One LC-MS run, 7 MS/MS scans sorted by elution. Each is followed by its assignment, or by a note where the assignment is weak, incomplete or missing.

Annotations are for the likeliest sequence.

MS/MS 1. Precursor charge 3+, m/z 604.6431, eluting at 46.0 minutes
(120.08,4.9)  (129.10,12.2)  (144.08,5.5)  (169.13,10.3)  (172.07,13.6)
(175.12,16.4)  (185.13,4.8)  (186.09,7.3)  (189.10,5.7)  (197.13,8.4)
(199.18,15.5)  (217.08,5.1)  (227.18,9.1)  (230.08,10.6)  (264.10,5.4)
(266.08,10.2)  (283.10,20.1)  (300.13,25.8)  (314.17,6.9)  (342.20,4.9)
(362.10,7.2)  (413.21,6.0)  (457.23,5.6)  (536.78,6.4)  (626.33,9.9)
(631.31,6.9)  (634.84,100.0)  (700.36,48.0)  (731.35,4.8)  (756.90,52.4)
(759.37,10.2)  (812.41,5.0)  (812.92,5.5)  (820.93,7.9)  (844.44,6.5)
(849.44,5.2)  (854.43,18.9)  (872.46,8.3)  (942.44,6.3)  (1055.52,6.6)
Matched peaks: 175.12 = y1 +R; 631.31 = y5; 536.78 = y9 2+; 634.84 = y11 2+ +PV; 700.36 = y12 2+ +M; 756.90 = y13 2+ +L; 820.93 = y14 2+ +Q; 849.44 = y15 2+ +G; 172.07 = b2 +NG; 300.13 = b3 +Q; 413.21 = b4 +L; 942.44 = y8-NH3; 1055.52 = y9-NH3; 626.33 = y11-NH3 2+; 812.41 = y14-NH3 2+; 283.10 = b3-NH3; 144.08 = a2; 169.13 = int(PV-CO); 186.09 = int(GQ); 197.13 = int(PV); 230.08 = int(DN); 812.92 = y14-NH3 2+ isotope
Best candidate: NGQLMPVIGRDNEVNR 99%
Calculated monoisotopic mass: 1810.9108 Da
Cleavages seen: 8 of 15
Protein's organism: Fervidobacterium pennivorans
Residues the ladder does not order: P6-V7, I8-D11, N12-N15

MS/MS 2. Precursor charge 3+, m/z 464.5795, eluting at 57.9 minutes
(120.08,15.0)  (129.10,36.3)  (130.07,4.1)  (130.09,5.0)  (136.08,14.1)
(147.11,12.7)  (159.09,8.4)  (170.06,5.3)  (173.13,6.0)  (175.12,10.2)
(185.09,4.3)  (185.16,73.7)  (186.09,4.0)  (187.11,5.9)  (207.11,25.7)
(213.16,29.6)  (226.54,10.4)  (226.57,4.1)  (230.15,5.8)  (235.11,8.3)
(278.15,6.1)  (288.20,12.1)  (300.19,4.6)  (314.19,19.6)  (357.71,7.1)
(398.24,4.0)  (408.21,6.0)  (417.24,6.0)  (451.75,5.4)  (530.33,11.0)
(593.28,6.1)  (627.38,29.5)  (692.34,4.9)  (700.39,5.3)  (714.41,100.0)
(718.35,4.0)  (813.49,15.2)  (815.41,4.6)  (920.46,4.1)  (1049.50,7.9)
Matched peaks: 147.11 = y1 +K; 278.15 = y2 +M; 593.28 = y4 +EW; 692.34 = y5 +V; 920.46 = y7 +LD; 1049.50 = y8 +E; 700.39 = b6; 129.10 = y1-H2O; 130.09 = y1-NH3; 159.09 = imm W
Best candidate: LTKELDVEWMK 90%
Calculated monoisotopic mass: 1390.7166 Da
Cleavages seen: 6 of 10
Protein's organism: Fervidobacterium pennivorans
Residues the ladder does not order: L1-K3, L5-D6, E8-W9
Further peaks fit a co-eluting peptide: IVSPLEIR, 2+, precursor 463.79. Ions: 175.12 = y1; 213.16 = b2; 288.20 = y2; 300.19 = b3; 417.24 = y3; 530.33 = y4; 627.38 = y5; 714.41 = y6; 813.49 = y7

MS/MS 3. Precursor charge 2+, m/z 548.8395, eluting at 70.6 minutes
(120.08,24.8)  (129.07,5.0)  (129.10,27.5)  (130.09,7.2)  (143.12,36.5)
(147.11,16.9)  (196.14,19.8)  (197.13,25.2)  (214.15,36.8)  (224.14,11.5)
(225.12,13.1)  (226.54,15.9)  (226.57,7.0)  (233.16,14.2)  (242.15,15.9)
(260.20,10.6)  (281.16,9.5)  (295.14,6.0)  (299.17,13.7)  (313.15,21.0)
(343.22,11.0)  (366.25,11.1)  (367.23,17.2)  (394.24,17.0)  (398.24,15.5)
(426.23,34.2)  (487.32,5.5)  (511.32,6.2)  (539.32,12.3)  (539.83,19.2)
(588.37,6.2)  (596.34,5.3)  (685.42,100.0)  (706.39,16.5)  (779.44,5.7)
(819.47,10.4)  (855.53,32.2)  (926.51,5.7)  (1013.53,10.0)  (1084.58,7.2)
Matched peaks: 147.11 = y1 +K; 260.20 = y2 +L; 487.32 = y4 +NI; 588.37 = y5 +T; 685.42 = y6 +P; 343.22 = y6 2+; 855.53 = y8 +GI; 242.15 = b2 +QL; 299.17 = b3 +G; 129.10 = y1-H2O; 130.09 = y1-NH3; 224.14 = b2-H2O; 225.12 = b2-NH3; 281.16 = b3-H2O; 394.24 = b4-H2O; 706.39 = b7-H2O; 819.47 = b8-H2O; 214.15 = a2; 539.83 = p-H2O 2+; 313.15 = int(PTN); 426.23 = int(IPTN); 539.32 = int(PTNIL)
Best candidate: QLGIPTNILK 99%
Calculated monoisotopic mass: 1095.6652 Da
Cleavages seen: 7 of 9
Protein's organism: Fervidobacterium pennivorans
Residues the ladder does not order: Q1-L2, N7-I8
Further peaks fit a co-eluting peptide: IFATEASFSKEFLR, 3+, precursor 549.29. Ions: 779.44 = y6; 926.51 = y7; 1013.53 = y8; 1084.58 = y9

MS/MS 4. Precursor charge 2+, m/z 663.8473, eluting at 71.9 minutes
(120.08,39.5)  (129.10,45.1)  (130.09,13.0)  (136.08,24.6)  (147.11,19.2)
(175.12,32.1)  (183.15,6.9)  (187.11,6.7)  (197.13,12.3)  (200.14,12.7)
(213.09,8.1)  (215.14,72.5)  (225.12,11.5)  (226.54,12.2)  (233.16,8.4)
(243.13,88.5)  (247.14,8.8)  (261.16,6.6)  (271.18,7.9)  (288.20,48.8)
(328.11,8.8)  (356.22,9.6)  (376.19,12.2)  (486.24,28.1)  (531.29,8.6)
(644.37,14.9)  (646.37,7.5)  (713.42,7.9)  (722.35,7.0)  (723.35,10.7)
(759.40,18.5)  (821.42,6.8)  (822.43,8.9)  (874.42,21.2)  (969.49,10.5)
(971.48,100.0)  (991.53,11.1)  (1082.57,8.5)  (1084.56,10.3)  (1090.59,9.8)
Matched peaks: 175.12 = y1 +R; 531.29 = y4 +ELN; 644.37 = y5 +I; 759.40 = y6 +D; 874.42 = y7 +D; 971.48 = y8 +P; 486.24 = y8 2+; 1084.56 = y9 +L; 243.13 = b2 +EL; 356.22 = b3 +L; 225.12 = b2-H2O; 215.14 = a2; 213.09 = int(PD); 328.11 = int(PDD)
Best candidate: ELLPDDIELNR 99%
Calculated monoisotopic mass: 1325.6827 Da
Cleavages seen: 7 of 10
Protein's organism: Fervidobacterium pennivorans
Residues the ladder does not order: E1-L2, E8-N10

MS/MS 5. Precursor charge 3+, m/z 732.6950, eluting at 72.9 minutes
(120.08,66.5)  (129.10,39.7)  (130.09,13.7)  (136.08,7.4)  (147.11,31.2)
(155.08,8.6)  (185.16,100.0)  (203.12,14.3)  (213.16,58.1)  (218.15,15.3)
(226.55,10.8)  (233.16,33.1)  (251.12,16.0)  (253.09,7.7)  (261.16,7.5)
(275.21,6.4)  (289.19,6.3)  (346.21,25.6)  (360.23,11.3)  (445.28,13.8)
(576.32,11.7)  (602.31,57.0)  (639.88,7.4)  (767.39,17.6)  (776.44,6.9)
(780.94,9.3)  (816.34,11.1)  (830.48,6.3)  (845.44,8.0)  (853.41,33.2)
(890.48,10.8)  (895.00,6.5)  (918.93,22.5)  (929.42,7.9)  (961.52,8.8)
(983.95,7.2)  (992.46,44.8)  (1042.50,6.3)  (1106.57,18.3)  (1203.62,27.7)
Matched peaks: 147.11 = y1 +K; 218.15 = y2 +A; 289.19 = y3 +A; 346.21 = y4 +G; 445.28 = y5 +V; 576.32 = y6 +M; 776.44 = y8 +SL; 890.48 = y9 +N; 961.52 = y10 +A; 767.39 = y15 2+; 853.41 = y17 2+ +GD; 918.93 = y18 2+ +M; 992.46 = y19 2+ +F; 213.16 = b2 +LV; 360.23 = b3 +F; 129.10 = y1-H2O; 130.09 = y1-NH3; 983.95 = y19-NH3 2+; 185.16 = a2; 120.08 = imm F
Best candidate: LVFMGDGRNNMANSLMVGAAK 99%
Calculated monoisotopic mass: 2195.0649 Da
Cleavages seen: 13 of 20
Protein's organism: Fervidobacterium pennivorans
Residues the ladder does not order: L1-V2, G5-D6, G7-M11, S14-L15

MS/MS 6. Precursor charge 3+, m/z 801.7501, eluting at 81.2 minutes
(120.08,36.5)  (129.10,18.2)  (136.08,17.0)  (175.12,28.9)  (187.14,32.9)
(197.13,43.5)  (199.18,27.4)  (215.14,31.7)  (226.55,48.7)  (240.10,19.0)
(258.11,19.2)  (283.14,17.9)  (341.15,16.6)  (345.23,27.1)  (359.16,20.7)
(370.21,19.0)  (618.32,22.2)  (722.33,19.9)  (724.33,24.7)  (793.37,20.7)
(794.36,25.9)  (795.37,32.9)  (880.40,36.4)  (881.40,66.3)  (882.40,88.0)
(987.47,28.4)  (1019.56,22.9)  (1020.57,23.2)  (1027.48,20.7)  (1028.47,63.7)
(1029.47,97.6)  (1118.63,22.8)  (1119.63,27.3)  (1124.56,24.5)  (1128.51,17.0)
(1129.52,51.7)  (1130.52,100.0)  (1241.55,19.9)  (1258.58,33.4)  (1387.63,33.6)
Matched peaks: 987.47 = y9; 129.10 = y1-H2O; 199.18 = a2; 120.08 = imm F
Best candidate: LLSEGKDVINFTVGEPDFPTPK 60%
Further peaks fit a co-eluting peptide: ITEQTFSAMMDAVR, 2+, precursor 800.38. Ions: 175.12 = y1; 215.14 = b2; 345.23 = y3; 722.33 = y6; 793.37 = y7; 880.40 = y8; 1128.51 = y10

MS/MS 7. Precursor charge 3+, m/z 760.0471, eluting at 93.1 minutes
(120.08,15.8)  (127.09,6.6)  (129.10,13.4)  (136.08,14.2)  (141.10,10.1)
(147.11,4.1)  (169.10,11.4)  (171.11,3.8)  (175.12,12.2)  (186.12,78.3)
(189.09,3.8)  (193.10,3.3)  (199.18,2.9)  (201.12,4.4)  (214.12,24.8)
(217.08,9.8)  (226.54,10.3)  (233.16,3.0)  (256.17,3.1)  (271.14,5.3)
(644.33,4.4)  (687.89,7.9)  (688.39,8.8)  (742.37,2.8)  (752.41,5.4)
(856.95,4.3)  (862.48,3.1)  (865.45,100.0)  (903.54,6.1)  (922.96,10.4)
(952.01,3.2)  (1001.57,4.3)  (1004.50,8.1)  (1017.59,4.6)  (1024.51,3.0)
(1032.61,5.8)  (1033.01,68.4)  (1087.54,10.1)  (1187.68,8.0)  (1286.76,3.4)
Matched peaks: 175.12 = y1 +R; 862.48 = y8; 687.89 = y12 2+; 752.41 = y13 2+ +E; 865.45 = y15 2+ +PE; 922.96 = y16 2+ +D; 1004.50 = y17 2+ +Y; 1033.01 = y18 2+ +G; 214.12 = b2 +NV; 271.14 = b3 +G; 856.95 = y15-NH3 2+; 1024.51 = y18-NH3 2+; 186.12 = a2; 171.11 = int(GL); 120.08 = imm F; 136.08 = imm Y; 688.39 = y12 2+ isotope
Best candidate: NVGYDPEEWRGLAFGLGIER 90%
Calculated monoisotopic mass: 2277.1178 Da
Cleavages seen: 8 of 19
Protein's organism: Fervidobacterium pennivorans
Residues the ladder does not order: N1-V2, P6-E7, W9-L12, A13-E19

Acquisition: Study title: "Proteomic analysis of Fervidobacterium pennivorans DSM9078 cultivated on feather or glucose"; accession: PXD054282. The biological source of the sample is Fervidobacterium pennivorans DSM 9078. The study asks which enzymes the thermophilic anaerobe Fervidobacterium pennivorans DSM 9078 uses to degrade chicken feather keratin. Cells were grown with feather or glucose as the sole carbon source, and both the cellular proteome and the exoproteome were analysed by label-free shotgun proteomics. The sample: strain: DSM 9078; genome: CP003260. Proteins were cut into peptides with trypsin. Instrument: Orbitrap Exploris 480.